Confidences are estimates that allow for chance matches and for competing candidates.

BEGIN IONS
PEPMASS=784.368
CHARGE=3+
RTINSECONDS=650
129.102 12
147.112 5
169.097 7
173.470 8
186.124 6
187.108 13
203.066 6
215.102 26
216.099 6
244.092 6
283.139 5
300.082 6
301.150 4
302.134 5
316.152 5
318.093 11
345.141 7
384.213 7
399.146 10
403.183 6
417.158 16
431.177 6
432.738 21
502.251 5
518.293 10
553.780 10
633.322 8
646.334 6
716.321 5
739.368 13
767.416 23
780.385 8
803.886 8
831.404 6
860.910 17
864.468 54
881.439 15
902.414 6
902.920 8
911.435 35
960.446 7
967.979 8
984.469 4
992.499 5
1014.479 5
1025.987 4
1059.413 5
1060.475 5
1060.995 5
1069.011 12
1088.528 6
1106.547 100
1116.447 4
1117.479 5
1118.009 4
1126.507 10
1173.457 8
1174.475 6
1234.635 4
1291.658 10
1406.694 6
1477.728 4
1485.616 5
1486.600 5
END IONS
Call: VDSDITNEADGKPQTFDK[GG]EK (0.99)
PTMs: a diglycine remnant of ubiquitin on K18; Cleavages seen: 17 of 19; Protein: Interferon-inducible GTPase 1 (Iigp1, Q9QZ85); Residues: 185-204; Neutral mass: 2350.082 Da; Order taken from the database: P13-Q14, K18-E19
What each peak is: 147.112 -> y1 | 518.293 -> y3 | 633.322 -> y4 | 780.385 -> y5 | 881.439 -> y6 | 1106.547 -> y8 | 553.780 -> y8^2 | 1234.635 -> y9 | 1291.658 -> y10 | 646.334 -> y10^2 | 1406.694 -> y11 | 1477.728 -> y12 | 739.368 -> y12^2 | 803.886 -> y13^2 | 860.910 -> y14^2 | 911.435 -> y15^2 | 967.979 -> y16^2 | 1069.011 -> y18^2 | 1126.507 -> y19^2 | 215.102 -> b2 | 302.134 -> b3 | 417.158 -> b4 | 1117.479 -> b11 | 129.102 -> y1-H2O | 1088.528 -> y8-H2O | 902.414 -> y15-H2O^2 | 902.920 -> y15-NH3^2 | 1060.475 -> y18-NH3^2 | 1118.009 -> y19-NH3^2 | 399.146 -> b4-H2O | 187.108 -> a2 | 186.124 -> GK internal | 203.066 -> DS internal | 216.099 -> TN internal | 244.092 -> NE internal | 300.082 -> DSD-H2O internal | 301.150 -> DGK internal | 316.152 -> SDI internal | 318.093 -> DSD internal | 345.141 -> TNE internal | 431.177 -> DSDI internal | 831.404 -> PQTFDK[GG] internal

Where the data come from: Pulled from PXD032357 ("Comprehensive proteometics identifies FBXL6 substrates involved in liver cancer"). The specimen is from Mus musculus. Recorded for this sample: material: liver tissue; health: tumour-adjacent tissue. Cleavage enzyme: trypsin. Note that the data were acquired on Orbitrap Fusion with HCD fragmentation.